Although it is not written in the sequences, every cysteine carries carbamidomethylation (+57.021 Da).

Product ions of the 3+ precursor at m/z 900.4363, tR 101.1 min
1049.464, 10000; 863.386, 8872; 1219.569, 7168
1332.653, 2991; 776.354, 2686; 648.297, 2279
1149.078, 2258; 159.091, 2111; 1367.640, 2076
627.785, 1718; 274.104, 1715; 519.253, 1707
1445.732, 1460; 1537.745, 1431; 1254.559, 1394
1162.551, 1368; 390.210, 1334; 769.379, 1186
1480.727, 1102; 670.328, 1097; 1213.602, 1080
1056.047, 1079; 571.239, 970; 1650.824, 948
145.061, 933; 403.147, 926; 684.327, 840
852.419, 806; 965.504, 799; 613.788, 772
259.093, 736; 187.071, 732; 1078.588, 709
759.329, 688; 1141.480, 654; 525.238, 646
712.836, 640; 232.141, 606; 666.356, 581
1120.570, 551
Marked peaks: 232.141: y2 +GR; 390.210: y4 +SA; 519.253: y5 +E; 648.297: y6 +E; 776.354: y7 +Q; 863.386: y8 +S; 1049.464: y9 +W; 525.238: y9²⁺; 1162.551: y10 +I; 1219.569: y11 +G; 1332.653: y12 +I; 1445.732: y13 +L; 1056.047: y19²⁺; 1120.570: y20²⁺ +E; 1149.078: y21²⁺ +G; 1213.602: y22²⁺ +E; 852.419: y23³⁺ +E; 145.061: b2 +SG; 274.104: b3 +E; 403.147: b4 +E; 1141.480: b11; 571.239: b11²⁺; 1254.559: b12 +L; 627.785: b12²⁺; 1367.640: b13 +L; 684.327: b13²⁺; 1480.727: b14 +I; 1537.745: b15 +G; 769.379: b15²⁺; 1650.824: b16 +I; 759.329: y7-NH3; 187.071: internal GE; 259.093: internal EE; 159.091: imm W
Best hit: SGEEGETNVTHLLIGIWSQEESAGR, 99%
Mods: none
Precursor mass error: +1.3 ppm
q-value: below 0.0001
Protein match: Clp R domain-containing protein (KIW84_013161, A0A9D5BJM7)
Position in protein: 192-216
Species: Pisum sativum
Precursor neutral mass: 2698.287 Da

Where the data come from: Organism of origin: Lathyrus oleraceus. The sample: material: chloroplast membrane fraction; extract: sucrose gradient membrane fraction, in-gel tryptic digest. Digestion enzyme: trypsin. Acquisition was done on Orbitrap Eclipse.